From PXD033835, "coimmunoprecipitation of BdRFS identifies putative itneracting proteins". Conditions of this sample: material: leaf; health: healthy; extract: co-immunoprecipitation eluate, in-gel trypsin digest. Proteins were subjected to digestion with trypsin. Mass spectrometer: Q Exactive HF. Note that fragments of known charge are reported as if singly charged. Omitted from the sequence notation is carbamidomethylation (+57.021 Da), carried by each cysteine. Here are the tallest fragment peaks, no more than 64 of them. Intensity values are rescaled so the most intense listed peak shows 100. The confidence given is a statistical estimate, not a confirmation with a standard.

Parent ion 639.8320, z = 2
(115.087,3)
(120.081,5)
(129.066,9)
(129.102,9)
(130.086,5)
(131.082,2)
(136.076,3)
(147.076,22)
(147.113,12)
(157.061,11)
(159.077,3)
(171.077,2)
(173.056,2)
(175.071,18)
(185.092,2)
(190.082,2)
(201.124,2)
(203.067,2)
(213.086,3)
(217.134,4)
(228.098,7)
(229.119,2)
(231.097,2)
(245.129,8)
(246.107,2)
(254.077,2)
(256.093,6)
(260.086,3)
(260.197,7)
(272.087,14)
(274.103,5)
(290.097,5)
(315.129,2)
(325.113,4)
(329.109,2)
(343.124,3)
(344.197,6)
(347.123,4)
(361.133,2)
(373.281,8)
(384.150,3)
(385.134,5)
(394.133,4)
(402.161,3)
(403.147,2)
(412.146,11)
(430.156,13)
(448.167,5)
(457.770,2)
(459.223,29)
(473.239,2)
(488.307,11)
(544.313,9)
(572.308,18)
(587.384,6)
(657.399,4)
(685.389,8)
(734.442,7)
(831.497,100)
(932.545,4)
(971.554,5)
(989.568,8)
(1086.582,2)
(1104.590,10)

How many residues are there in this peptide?
The peptide has 12 residues.

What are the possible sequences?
{"SSDGTPFVDILK": "99%"}

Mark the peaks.
Imm-F: 120.081
y_1-18: 129.102
y_1-17: 130.086
internal GT-28: 131.082
a_2: 147.076
y_1: 147.113
b_2-18: 157.061
internal GT: 159.077
internal DG: 173.056
b_2: 175.071
internal DI-28: 201.124
internal SD: 203.067
internal PF-28: 217.134
internal DI: 229.119
internal PF: 245.129
internal DGT-18: 256.093
internal SDG: 260.086
y_2: 260.197
b_3-18: 272.087
internal DGT: 274.103
b_3: 290.097
b_4-18: 329.109
internal PFV: 344.197
b_4: 347.123
internal SDGT: 361.133
y_3: 373.281
b_5-18: 430.156
b_5: 448.167
y_8-18^2: 457.770
internal PFVD: 459.223
y_4: 488.307
internal PFVDI: 572.308
internal PFVDIL: 685.389
y_6: 734.442
y_7: 831.497
y_8: 932.545
y_9-18: 971.554
y_9: 989.568
y_10-18: 1086.582
y_10: 1104.590